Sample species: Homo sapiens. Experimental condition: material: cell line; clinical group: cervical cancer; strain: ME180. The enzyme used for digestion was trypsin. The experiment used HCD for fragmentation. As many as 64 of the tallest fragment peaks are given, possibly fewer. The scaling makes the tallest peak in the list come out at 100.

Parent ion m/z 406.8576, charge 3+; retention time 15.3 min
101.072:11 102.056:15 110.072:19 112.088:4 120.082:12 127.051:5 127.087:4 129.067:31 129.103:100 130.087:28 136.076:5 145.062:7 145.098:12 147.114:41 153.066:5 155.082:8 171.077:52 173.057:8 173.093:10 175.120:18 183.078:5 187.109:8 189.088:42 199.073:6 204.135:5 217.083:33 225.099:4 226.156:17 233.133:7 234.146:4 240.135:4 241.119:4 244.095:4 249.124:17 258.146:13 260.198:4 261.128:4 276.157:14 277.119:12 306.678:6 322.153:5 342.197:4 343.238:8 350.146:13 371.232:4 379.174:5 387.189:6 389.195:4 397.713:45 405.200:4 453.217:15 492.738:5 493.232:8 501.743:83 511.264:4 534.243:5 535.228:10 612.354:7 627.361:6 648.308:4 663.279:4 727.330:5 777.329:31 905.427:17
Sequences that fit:
1) TDPKNEEEEK: confident
Mods: none | Monoisotopic mass: 1217.5412 Da | Error: +8.0 ppm | Matched intensity: 52% | Bond coverage: 7 of 9 | Protein: DBIRD complex subunit ZNF326 (ZNF326, Q5BKZ1) | Location: 274-283 | Species: Homo sapiens | Observed mass: 1217.551 Da | Order taken from the database: T1-D2, N5-E6
Peaks accounted for: y1 at 147.114; y2 at 276.157; y3 at 405.200; y4 at 534.243; y6 at 777.329; y7 at 905.427; y7²⁺ at 453.217; y8²⁺ at 501.743; b2 at 217.083; y1-H2O at 129.103; y1-NH3 at 130.087; y2-H2O at 258.146; y3-H2O at 387.189; y8-H2O²⁺ at 492.738; y8-NH3²⁺ at 493.232; b2-H2O at 199.073; a2 at 189.088; internal PKNEEE at 727.330; imm E at 102.056